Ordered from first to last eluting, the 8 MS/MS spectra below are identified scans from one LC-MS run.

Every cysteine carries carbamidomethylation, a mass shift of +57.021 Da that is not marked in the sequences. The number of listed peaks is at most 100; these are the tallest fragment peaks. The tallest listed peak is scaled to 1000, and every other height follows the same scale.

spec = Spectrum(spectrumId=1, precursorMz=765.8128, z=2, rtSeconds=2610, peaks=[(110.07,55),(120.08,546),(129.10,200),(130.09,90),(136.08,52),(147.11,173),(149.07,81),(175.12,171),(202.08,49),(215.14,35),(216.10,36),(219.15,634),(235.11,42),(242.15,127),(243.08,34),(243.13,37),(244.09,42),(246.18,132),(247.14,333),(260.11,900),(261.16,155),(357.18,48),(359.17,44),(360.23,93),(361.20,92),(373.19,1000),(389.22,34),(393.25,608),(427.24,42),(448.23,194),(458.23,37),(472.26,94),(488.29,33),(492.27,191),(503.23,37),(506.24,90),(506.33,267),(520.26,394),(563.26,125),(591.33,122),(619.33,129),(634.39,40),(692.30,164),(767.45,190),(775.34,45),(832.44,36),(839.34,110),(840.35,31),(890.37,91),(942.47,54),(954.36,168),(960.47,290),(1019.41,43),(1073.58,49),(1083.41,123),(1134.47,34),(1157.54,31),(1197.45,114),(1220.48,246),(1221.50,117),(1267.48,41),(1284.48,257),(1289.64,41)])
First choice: VFSNEDM[Oxidation]EDSWR
Confidence in the match: 0.99
Next best: none found
Ions assigned:
y1 175.12
y2 361.20
y3 448.23
y4 563.26
y7 954.36
y9 1197.45
y10 1284.48
b2 247.14
b6 692.30
b7 839.34
b9 1083.41
y6-CH4SO 775.34
y7-CH4SO 890.37
y8-CH4SO 1019.41
y10-CH4SO 1220.48
y10-NH3 1267.48
a2 219.15
imm(F) 120.08

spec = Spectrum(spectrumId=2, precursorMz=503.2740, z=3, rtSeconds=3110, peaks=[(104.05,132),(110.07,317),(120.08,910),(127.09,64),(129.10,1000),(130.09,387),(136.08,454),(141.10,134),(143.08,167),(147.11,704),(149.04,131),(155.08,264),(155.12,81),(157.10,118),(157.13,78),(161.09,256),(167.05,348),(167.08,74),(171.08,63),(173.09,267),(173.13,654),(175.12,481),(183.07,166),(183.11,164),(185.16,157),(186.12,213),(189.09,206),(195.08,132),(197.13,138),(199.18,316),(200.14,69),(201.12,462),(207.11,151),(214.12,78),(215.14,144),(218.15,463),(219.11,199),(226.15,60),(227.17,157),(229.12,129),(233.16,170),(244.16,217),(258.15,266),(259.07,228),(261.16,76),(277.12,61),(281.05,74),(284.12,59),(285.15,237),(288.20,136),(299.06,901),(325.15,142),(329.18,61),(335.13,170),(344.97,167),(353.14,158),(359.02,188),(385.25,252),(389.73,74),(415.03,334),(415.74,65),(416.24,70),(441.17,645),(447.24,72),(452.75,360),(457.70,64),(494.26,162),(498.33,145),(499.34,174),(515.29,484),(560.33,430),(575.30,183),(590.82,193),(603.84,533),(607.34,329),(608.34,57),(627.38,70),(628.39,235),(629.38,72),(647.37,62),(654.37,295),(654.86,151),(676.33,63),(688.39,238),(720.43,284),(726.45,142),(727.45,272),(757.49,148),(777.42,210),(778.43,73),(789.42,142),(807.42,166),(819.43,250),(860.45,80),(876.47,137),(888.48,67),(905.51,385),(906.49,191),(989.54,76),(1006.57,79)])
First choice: EATSILDRYQLAK
Confidence in the match: 0.99
Next best: none found
Ions assigned:
y1 147.11
y2 218.15
y6 2+ 389.73
y7 2+ 447.24
y8 1006.57
y9 2+ 560.33
y10 2+ 603.84
y11 2+ 654.37
y1-H2O 129.10
y1-NH3 130.09
y2-H2O 200.14
y2-NH3 201.12
y8-NH3 989.54
b2-H2O 183.07
b3-H2O 284.12
a2 173.09
imm(Y) 136.08
Looks chimeric with: VGQILFEAK (2+), giving b2 157.10, b3 285.15, y4 494.26, y5 607.34, y8 905.51

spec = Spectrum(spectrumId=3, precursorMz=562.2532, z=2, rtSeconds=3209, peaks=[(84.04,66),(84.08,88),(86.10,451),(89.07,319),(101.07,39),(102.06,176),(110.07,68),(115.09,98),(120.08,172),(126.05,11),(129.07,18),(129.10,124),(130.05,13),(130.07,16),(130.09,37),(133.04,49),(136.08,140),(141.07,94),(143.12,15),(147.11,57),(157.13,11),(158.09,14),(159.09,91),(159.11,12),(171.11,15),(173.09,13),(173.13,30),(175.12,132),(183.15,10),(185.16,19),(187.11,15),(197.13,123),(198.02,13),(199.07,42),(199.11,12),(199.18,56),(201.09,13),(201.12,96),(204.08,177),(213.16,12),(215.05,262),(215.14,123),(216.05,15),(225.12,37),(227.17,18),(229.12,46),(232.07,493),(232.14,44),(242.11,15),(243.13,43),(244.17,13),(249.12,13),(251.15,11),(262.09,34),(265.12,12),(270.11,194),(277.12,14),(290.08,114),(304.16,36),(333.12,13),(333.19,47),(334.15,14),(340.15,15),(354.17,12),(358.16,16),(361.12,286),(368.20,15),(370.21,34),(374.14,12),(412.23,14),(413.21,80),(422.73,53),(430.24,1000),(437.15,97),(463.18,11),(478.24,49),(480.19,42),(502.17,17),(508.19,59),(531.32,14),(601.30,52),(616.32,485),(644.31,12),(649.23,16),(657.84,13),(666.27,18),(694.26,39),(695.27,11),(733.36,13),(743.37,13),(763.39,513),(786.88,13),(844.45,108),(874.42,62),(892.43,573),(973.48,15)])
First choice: ACEFWPTGR
Confidence in the match: 0.99
Next best: none found
Ions assigned:
y1 175.12
y2 232.14
y3 333.19
y4 430.24
y5 616.32
y6 763.39
y7 892.43
b2 232.07
b3 361.12
b4 508.19
b5 694.26
y1-NH3 158.09
y4-H2O 412.23
y4-NH3 413.21
y7-H2O 874.42
a2 204.08
a3 333.12
a4 480.19
a5 666.27
internal PT-CO 171.11
internal PT 199.11
internal EF-CO 249.12
internal CE-CO 262.09
internal EF 277.12
internal CE 290.08
internal FW 334.15
internal CEF 437.15
imm(E-H2O) 84.04
imm(E) 102.06
imm(F) 120.08
imm(C(cam)) 133.04
imm(W) 159.09

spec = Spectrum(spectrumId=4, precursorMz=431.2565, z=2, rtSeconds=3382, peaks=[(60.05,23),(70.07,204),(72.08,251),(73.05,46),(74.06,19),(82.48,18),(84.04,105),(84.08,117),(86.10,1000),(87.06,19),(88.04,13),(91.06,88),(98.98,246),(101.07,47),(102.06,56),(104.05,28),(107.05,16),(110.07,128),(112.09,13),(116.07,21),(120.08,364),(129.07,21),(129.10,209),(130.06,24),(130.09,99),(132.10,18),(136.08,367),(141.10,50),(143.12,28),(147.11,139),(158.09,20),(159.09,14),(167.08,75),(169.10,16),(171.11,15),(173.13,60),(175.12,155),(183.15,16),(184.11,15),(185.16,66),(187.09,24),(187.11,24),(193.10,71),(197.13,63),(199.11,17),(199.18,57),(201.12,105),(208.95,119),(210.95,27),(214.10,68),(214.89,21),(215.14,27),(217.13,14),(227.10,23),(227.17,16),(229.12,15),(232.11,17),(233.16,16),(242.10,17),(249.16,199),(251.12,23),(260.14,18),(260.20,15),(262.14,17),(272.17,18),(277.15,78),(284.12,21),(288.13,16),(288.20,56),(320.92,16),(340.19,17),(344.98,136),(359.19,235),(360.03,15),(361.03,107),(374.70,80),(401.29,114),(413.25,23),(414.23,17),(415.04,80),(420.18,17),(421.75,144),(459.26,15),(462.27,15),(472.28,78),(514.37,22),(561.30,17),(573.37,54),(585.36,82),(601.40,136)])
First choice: LYLLPDK
Confidence in the match: 0.98
Next best: none found
Ions assigned:
y1 147.11
y2 262.14
y3 359.19
y4 472.28
y5 585.36
b2 277.15
y1-H2O 129.10
y1-NH3 130.09
a2 249.16
imm(P) 70.07
imm(K-NH3) 84.08
imm(L/I) 86.10
imm(D) 88.04
imm(Y) 136.08

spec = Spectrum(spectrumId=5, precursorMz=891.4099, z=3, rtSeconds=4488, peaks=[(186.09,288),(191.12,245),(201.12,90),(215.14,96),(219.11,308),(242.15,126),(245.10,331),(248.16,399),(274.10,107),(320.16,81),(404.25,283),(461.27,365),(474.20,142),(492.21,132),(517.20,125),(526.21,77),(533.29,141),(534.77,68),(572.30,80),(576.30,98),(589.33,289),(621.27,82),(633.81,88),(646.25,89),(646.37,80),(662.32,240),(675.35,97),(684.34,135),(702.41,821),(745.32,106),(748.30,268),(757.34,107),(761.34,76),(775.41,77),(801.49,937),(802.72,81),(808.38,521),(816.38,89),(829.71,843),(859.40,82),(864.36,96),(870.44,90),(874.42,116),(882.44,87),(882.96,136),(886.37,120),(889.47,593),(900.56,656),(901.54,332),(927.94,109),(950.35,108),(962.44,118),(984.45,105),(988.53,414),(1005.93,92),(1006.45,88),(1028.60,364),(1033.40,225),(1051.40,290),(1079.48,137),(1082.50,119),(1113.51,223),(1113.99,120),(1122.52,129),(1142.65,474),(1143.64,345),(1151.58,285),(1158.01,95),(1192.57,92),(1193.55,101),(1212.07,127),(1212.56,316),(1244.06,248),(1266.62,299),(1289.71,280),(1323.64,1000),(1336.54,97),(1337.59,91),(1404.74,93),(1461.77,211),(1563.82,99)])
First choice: GQPM[Oxidation]QM[Oxidation]LDSDTIGDYVNEIEKEK
Confidence in the match: 0.99
Next best: none found
Ions assigned:
y3 404.25
y4 533.29
y5 646.37
y6 775.41
y7 889.47
y8 988.53
y9 1151.58
y9 2+ 576.30
y10 1266.62
y10 2+ 633.81
y11 1323.64
y11 2+ 662.32
y16 2+ 927.94
y21 2+ 1244.06
y21 3+ 829.71
b2 186.09
y19-NH3 2+ 1113.51
y21-CH4SO 2+ 1212.07
internal DYVN 492.21
internal PM[Oxidation]QM[Oxidation]LD 748.30
y21-CH4SO 2+ iso1 1212.56

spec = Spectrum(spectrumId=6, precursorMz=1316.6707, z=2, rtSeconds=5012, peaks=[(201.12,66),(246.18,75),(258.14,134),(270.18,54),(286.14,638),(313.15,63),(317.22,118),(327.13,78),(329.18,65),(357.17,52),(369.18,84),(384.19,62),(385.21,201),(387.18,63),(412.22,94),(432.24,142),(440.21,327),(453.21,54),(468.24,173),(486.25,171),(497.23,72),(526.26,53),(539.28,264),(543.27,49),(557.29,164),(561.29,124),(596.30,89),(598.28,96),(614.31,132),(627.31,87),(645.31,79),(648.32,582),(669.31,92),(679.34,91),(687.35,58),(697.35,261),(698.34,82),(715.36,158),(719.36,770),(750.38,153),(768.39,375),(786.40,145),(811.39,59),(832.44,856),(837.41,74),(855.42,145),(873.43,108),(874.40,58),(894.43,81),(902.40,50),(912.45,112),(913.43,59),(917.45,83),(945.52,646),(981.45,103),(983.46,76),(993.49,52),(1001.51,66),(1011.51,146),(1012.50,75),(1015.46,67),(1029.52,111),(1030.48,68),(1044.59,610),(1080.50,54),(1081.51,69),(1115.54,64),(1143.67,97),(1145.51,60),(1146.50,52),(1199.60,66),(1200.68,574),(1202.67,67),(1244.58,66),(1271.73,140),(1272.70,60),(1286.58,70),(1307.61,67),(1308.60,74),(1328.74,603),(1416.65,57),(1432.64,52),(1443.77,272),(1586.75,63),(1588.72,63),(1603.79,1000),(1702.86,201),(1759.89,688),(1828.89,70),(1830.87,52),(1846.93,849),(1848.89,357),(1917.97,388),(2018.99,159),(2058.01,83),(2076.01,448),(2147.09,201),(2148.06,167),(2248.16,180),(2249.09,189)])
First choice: DGLVTAGTASGVCDGAGVVILASEDAVK
Confidence in the match: 0.90
Next best: none found
Ions assigned:
y2 246.18
y3 317.22
y4 432.24
y5 561.29
y6 648.32
y7 719.36
y8 832.44
y9 945.52
y10 1044.59
y11 1143.67
y12 1200.68
y13 1271.73
y14 1328.74
y15 1443.77
y16 1603.79
y17 1702.86
y18 1759.89
y19 1846.93
y20 1917.97
y21 2018.99
y22 2076.01
y23 2147.09
b3 286.14
b4 385.21
b5 486.25
b6 557.29
b7 614.31
b8 715.36
b9 786.40
b10 873.43
b12 1029.52
b16 1432.64
b18 1588.72
y5-H2O 543.27
y16-NH3 1586.75
y19-H2O 1828.89
y22-H2O 2058.01
y24-H2O 2+ 1115.54
b5-H2O 468.24
b6-H2O 539.28
b7-H2O 596.30
b8-H2O 697.35
b9-H2O 768.39
b10-H2O 855.42
b11-H2O 912.45
b12-H2O 1011.51
a3 258.14
internal VT 201.12
internal GLV 270.18
internal VTAG 329.18

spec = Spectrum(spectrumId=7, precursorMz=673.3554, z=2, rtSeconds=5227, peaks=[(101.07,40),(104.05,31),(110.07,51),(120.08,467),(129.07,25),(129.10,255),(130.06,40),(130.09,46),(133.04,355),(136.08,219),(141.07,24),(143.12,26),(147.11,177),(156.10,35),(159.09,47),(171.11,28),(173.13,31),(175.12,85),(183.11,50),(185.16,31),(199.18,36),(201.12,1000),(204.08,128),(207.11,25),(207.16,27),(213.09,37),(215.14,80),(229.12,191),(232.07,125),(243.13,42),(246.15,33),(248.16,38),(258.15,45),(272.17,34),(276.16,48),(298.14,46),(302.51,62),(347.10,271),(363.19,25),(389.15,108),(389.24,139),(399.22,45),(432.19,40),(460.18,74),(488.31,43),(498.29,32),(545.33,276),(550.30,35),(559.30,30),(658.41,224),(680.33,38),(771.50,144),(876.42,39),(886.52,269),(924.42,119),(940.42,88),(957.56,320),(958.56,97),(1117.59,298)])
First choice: DICADILGVLEK
Confidence in the match: 0.99
Next best: none found
Ions assigned:
y1 147.11
y2 276.16
y3 389.24
y4 488.31
y5 545.33
y6 658.41
y7 771.50
y8 886.52
y9 957.56
y10 1117.59
y10 2+ 559.30
b2 229.12
b3 389.15
b4 460.18
y1-H2O 129.10
y1-NH3 130.09
y2-H2O 258.15
y10-H2O 2+ 550.30
a2 201.12
a4 432.19
internal LG-CO 143.12
internal LG 171.11
internal CA-CO 204.08
internal LE-CO 215.14
internal CA 232.07
internal LE 243.13
internal CAD 347.10
internal DILG 399.22
imm(C(cam)) 133.04

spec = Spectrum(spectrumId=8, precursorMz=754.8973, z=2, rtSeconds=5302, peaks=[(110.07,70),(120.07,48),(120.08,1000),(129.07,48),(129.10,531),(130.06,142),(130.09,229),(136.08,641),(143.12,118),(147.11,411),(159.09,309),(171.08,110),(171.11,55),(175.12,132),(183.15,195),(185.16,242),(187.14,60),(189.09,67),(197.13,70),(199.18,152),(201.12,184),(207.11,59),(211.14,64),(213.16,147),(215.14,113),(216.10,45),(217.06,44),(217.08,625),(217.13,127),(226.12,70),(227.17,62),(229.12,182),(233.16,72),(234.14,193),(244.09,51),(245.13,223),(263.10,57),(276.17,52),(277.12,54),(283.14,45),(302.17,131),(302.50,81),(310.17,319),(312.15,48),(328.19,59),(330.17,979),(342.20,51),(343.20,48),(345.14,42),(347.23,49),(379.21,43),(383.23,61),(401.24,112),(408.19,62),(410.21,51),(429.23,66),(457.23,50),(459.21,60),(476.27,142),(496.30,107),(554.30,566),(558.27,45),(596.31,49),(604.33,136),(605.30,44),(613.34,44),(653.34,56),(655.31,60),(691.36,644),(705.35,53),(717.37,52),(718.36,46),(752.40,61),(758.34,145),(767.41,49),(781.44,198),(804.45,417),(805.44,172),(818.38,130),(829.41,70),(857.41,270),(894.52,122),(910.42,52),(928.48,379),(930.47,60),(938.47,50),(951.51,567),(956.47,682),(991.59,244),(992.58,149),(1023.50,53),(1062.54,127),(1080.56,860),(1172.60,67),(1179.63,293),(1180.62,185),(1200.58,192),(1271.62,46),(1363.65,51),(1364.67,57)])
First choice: TDLVEFISQELSK
Confidence in the match: 0.99
Next best: none found
Ions assigned:
y1 147.11
y2 234.14
y3 347.23
y4 476.27
y5 604.33
y6 691.36
y7 804.45
y8 951.51
y9 1080.56
y10 1179.63
b2 217.08
b3 330.17
b4 429.23
b5 558.27
b6 705.35
y1-H2O 129.10
y1-NH3 130.09
y9-H2O 1062.54
b3-H2O 312.15
a2 189.09
a3 302.17
a4 401.24
internal LV-CO 185.16
internal IS 201.12
internal LV 213.16
internal SQ 216.10
internal DL 229.12
internal EF 277.12
internal DLV 328.19
internal LVE 342.20
internal SQE 345.14
imm(F) 120.08

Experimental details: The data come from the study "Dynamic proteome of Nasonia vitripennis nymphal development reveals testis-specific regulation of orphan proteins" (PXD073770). This sample is of Nasonia vitripennis origin. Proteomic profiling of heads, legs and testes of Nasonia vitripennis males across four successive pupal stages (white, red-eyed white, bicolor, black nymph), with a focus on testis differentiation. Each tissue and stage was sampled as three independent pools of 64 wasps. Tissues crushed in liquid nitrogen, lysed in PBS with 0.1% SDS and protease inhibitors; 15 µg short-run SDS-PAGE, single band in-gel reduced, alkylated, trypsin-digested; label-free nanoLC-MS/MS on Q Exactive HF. The enzyme used for digestion was trypsin. Analysis was carried out on Q Exactive HF.